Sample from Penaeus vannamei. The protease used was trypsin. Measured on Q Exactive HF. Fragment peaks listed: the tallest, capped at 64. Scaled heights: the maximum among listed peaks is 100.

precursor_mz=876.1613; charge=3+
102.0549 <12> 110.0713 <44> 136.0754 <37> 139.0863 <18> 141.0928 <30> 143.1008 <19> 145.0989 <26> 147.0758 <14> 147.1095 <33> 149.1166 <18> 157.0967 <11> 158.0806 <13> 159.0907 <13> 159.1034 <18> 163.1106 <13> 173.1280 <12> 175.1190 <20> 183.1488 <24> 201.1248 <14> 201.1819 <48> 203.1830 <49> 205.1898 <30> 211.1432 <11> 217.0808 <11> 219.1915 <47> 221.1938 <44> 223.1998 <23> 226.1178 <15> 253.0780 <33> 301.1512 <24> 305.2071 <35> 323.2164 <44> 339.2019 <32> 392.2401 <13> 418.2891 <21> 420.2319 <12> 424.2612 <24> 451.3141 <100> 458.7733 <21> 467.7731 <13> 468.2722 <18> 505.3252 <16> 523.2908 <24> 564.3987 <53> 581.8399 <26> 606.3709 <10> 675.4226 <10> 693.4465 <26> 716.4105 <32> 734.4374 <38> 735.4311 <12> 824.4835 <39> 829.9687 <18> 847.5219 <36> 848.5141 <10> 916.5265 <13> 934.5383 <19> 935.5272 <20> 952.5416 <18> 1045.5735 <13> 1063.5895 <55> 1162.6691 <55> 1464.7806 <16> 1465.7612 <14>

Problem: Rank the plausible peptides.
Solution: [iTRAQ8plex]-SITQLSEVSTNPLQMELK[iTRAQ8plex]
ID confidence: secure
Alternative assignments: -

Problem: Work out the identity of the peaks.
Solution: 451.3141 -> y(1) +K[iTRAQ8plex] | 564.3987 -> y(2) +L | 693.4465 -> y(3) +E | 824.4835 -> y(4) +M | 952.5416 -> y(5) +Q | 581.8399 -> y(7)²⁺ +PL | 392.2401 -> b(1) +[iTRAQ8plex]-S | 505.3252 -> b(2) +I | 606.3709 -> b(3) +T | 734.4374 -> b(4) +Q | 847.5219 -> b(5) +L | 934.5383 -> b(6) +S | 1063.5895 -> b(7) +E | 1162.6691 -> b(8) +V | 1464.7806 -> b(11) +STN | 675.4226 -> y(3)-H2O | 935.5272 -> y(5)-NH3 | 467.7731 -> y(5)-H2O²⁺ | 716.4105 -> b(4)-H2O | 916.5265 -> b(6)-H2O | 1045.5735 -> b(7)-H2O | 339.2019 -> int(PLQ) | 102.0549 -> imm(E)

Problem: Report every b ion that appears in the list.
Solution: b1, b2, b3, b4, b5, b6, b7, b8 and b11.

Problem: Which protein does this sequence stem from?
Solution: Fibronectin type-III domain-containing protein (C7M84_009145, A0A3R7PHX2), residues 1269 to 1286.

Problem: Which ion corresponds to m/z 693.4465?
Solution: m/z 693.4465 is assigned as y(3), that is, the last 3 residues (ELK), charge 1+.

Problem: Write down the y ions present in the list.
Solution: y1, y2, y3, y4, y5 and y7.